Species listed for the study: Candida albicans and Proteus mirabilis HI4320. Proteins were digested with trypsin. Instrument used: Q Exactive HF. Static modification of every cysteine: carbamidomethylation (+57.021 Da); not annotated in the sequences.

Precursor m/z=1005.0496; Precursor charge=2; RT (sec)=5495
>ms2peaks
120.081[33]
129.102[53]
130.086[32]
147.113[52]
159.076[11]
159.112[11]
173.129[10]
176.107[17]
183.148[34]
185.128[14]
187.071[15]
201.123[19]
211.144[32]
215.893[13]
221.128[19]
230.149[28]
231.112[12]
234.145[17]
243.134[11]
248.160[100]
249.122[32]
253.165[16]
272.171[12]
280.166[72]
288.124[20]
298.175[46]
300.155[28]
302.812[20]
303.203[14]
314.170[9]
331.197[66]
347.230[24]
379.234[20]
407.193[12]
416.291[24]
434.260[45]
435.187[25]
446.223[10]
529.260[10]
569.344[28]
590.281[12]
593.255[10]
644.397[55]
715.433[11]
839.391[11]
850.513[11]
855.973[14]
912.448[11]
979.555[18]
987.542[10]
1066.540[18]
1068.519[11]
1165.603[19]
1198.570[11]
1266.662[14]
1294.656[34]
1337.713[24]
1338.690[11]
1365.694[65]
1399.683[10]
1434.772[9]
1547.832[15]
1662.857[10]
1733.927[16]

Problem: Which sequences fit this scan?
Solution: LADIRPLAEGEEAPLSVTK
Estimated confidence: confident, 99%

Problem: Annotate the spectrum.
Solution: 129.102: y1-H2O, 130.086: y1-NH3, 147.113: y1, 185.128: b2, 230.149: y2-H2O, 248.160: y2, 280.166: int(PLS-H2O), 298.175: int(PLS), 300.155: b3, 314.170: int(LAE), 347.230: y3, 434.260: y4, 569.344: b5, 644.397: y6, 715.433: y7, 850.513: b8, 979.555: b9, 1266.662: a12, 1294.656: b12, 1365.694: b13, 1662.857: b16
Apparently also in the isolation window: FTGEISLTGQHFVM(ox)DPSK, charge 2, m/z 1005.48; its peaks: 234.145: y2, 249.122: b2, 331.197: y3, 435.187: b4, 446.223: y4, 593.255: y5, 839.391: y7